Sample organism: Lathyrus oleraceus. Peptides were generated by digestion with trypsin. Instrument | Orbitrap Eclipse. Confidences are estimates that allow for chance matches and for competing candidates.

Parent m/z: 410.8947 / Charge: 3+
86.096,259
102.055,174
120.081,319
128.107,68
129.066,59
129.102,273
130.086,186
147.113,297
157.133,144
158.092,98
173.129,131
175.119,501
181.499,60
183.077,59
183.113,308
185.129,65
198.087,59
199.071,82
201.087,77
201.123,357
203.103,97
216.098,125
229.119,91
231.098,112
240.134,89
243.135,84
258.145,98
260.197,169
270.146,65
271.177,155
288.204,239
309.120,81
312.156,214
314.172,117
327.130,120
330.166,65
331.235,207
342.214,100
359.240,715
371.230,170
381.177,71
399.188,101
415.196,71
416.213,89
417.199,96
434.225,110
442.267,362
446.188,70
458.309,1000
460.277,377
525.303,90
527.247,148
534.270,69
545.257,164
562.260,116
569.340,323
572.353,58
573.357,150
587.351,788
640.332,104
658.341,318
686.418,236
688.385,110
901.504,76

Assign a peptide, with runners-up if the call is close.
VTESQVEVAIR
Posterior probability: 99%

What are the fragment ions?
y(4) = 458.309; y(5) = 587.351; y(3) = 359.240; y(1) = 175.119; b(2) = 201.123; y(5)-H2O = 569.340; b(2)-H2O = 183.113; imm. L/I = 86.096; y(2) = 288.204; y(6) = 686.418; b(3)-H2O = 312.156; imm. E = 102.055; b(5) = 545.257; y(2)-NH3 = 271.177; b(5)-H2O = 527.247; internal AI-CO = 157.133; a(2) = 173.129; internal SQ = 216.098; internal TE = 231.098; b(4)-H2O = 399.188; y(3)-NH3 = 342.214; y(1)-NH3 = 158.092; internal TE-CO = 203.103; b(4) = 417.199; internal VE = 229.119; y(8) = 901.504; internal TESQ = 446.188; internal AI = 185.129; b(3) = 330.166; internal SQ-H2O = 198.087
Likely interfering peptide: KELATDIEALK/3 at m/z 410.90, with y(1) = 147.113; b(2) = 258.145; y(2) = 260.197; y(3) = 331.235; b(3) = 371.230; b(4) = 442.267; y(4) = 460.277; y(5) = 573.357; b(6) = 658.341; y(6) = 688.385